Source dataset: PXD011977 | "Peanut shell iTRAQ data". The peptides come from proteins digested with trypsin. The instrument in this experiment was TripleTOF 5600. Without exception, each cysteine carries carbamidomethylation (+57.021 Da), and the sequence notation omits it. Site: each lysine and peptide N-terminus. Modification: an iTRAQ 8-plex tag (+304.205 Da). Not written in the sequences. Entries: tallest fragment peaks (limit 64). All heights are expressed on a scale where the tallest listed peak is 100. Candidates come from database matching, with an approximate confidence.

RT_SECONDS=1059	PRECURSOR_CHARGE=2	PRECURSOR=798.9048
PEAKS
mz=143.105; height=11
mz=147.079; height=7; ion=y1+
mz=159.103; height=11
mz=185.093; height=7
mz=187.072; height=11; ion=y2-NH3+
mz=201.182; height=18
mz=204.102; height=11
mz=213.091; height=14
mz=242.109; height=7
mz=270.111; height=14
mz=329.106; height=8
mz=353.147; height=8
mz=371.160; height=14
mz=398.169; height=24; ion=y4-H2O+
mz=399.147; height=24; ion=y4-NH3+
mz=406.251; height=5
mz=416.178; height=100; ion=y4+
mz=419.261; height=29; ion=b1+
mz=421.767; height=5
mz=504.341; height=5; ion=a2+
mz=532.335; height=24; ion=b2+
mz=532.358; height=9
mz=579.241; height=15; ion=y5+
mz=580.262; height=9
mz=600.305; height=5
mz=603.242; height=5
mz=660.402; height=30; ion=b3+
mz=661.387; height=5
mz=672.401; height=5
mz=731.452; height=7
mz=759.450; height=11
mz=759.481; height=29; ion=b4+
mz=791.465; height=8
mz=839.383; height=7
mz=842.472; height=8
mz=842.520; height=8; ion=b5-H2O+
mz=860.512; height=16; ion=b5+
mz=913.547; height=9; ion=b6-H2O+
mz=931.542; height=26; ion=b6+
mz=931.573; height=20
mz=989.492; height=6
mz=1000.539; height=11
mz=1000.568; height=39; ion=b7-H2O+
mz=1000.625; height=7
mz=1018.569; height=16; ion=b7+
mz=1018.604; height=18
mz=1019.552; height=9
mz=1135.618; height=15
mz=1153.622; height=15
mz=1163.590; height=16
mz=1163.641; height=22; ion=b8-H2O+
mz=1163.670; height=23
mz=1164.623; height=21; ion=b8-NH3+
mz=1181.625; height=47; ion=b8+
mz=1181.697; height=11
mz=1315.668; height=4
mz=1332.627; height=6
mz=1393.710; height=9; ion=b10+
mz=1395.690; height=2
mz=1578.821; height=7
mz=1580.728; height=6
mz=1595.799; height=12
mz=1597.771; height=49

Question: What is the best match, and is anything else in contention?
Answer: NLQVTASYPDGQ (confident)

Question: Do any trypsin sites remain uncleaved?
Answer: No missed cleavages.

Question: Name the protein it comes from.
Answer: Alpha-methyl-mannoside-specific lectin (Q70DJ5), residues 210 to 221; the same sequence is also encoded elsewhere (other genes: 5).

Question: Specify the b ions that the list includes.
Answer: b1, b2, b3, b4, b5, b6, b7, b8 and b10.